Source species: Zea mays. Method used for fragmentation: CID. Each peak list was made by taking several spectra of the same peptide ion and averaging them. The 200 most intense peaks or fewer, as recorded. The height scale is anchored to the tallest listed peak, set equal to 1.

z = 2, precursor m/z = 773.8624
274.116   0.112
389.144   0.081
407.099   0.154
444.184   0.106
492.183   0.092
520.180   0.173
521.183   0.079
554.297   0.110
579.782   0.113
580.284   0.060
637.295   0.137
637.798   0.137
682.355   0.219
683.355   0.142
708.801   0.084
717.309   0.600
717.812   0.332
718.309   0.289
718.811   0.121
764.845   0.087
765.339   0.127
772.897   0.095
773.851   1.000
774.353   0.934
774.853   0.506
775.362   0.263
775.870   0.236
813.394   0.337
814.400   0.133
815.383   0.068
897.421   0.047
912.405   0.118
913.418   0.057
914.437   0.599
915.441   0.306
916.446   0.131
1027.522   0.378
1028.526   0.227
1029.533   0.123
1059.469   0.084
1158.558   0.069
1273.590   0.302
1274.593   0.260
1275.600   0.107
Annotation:
773.851 → p²⁺
774.353 → p²⁺+i
717.309 → y(11)²⁺
914.437 → y(7)
774.853 → p²⁺+2i
1027.522 → y(8)
813.394 → y(6)
717.812 → y(11)²⁺+i
915.441 → y(7)+i
1273.590 → y(10)
718.309 → y(11)²⁺+2i
775.362 → p²⁺+3i
1274.593 → y(10)+i
1028.526 → y(8)+i
682.355 → y(5)
520.180 → b(4)
407.099 → int. C(cam)N(deam)M
683.355 → y(5)+i
637.295 → y(10)²⁺
637.798 → y(10)²⁺+i
814.400 → y(6)+i
916.446 → y(7)+2i
765.339 → p-NH3²⁺
1029.533 → y(8)+2i
718.811 → y(11)²⁺+3i
579.782 → y(9)²⁺
274.116 → b(2)
554.297 → y(4)
1275.600 → y(10)+2i
492.183 → a(4)
764.845 → p-H2O²⁺
708.801 → y(11)-NH3²⁺
389.144 → b(3)
521.183 → b(4)+i
1158.558 → y(9)
580.284 → y(9)²⁺+i
897.421 → y(7)-NH3
Proposed peptides:
  IC(cam)N(deam)MLTMQELHR - confident
Modified residues: carbamidomethylation on C2 and deamidation on N3
Formula: C63H107N19O20S3
Theoretical neutral mass: 1545.7102 Da
Explained intensity: 92%
Bond coverage: 8 of 11